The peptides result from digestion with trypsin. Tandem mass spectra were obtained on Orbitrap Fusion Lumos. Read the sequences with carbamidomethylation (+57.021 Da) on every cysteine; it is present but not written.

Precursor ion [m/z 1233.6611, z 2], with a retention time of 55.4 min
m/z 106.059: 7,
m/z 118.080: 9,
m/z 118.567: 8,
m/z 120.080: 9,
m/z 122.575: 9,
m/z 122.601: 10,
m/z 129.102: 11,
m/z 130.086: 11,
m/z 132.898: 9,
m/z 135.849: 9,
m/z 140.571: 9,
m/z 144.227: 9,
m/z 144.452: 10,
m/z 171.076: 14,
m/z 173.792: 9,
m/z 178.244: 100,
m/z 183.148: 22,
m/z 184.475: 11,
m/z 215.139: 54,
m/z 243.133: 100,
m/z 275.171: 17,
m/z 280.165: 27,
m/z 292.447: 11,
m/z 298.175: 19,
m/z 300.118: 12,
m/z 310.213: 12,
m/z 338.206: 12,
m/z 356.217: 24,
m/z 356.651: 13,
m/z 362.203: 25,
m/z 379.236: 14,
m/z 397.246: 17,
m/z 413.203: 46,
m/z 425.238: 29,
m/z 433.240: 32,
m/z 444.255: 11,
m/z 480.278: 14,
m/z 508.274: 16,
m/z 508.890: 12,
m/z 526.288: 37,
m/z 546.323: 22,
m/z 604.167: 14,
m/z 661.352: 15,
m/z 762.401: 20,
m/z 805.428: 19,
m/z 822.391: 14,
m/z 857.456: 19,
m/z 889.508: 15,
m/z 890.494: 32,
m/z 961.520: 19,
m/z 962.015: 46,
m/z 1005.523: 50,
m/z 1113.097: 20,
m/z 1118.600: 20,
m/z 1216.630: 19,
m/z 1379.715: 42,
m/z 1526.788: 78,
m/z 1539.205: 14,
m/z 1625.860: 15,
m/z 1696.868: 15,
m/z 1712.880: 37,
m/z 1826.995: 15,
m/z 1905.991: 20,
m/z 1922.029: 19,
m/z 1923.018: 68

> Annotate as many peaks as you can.
imm F (120.080), y1-H2O (129.102), y1-NH3 (130.086), a2 (215.139), b2 (243.133), y2 (275.171), int PIS-H2O (280.165), int PIS (298.175), b3-H2O (338.206), b3 (356.217), y3 (362.203), int PISV (397.246), b4-H2O (425.238), y4 (433.240), b5-H2O (526.288), y5 (546.323), y6 (661.352), y7 (762.401), y8 (890.494), y17(2+) (962.015), y9 (1005.523), y10 (1118.600), y12 (1379.715), y13 (1526.788), y14 (1625.860), y15 (1712.880), y17-NH3 (1905.991), y17 (1923.018)

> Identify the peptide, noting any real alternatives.
- ELISTPISVFFNIDKTN[Deamidated]IASQK 99%

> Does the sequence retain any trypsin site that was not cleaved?
1; cleavage was missed after K15.

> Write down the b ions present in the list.
b2 and b3.

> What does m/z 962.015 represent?
You are looking at y17(2+) at m/z 962.015, which corresponds to the last 17 residues (PISVFFNIDKTNIASQK), charge 2+.